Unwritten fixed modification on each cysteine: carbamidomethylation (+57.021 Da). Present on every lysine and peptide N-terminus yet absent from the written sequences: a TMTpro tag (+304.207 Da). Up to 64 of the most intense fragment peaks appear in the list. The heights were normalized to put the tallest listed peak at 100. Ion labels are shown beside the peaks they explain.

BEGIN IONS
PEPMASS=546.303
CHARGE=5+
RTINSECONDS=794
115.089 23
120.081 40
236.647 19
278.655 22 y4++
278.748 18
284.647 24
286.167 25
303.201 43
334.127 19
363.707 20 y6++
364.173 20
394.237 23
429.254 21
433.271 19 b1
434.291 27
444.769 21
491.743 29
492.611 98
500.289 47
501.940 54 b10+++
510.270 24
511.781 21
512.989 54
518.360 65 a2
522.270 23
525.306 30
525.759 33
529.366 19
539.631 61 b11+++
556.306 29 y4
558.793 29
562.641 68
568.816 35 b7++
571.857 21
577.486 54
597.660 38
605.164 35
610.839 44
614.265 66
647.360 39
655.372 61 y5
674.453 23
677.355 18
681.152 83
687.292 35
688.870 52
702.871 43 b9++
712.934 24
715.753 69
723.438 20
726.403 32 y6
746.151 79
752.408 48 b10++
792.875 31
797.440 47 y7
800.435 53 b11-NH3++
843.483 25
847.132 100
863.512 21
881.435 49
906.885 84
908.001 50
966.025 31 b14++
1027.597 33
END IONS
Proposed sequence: QINHPELHMVLSNLAAVLMHR, probability 0.90
Elemental formula: C114[13C]7H200N34[15N]2O31S2 | Backbone bonds with an ion: 9 of 20 | Protein's organism: Homo sapiens | Observed mass: 2726.479 Da | Stretches of unproven order: I2-L7, H8-M9, S12-L14, L18-R21

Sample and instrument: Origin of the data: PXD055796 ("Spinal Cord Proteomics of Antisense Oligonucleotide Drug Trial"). The sample originates from Homo sapiens. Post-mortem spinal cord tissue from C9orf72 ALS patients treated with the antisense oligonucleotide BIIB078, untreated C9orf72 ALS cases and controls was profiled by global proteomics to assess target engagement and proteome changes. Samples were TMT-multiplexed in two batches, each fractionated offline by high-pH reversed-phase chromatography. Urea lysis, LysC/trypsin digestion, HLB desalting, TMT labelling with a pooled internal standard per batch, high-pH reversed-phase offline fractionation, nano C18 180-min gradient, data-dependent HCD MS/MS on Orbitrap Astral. Recorded for this sample: run type: fraction series; material: spinal cord tissue; extract: high-pH reversed-phase peptide fraction; fraction: 56. The protein sample was treated with trypsin for digestion. Spectra from Orbitrap Astral, fragmentation method HCD.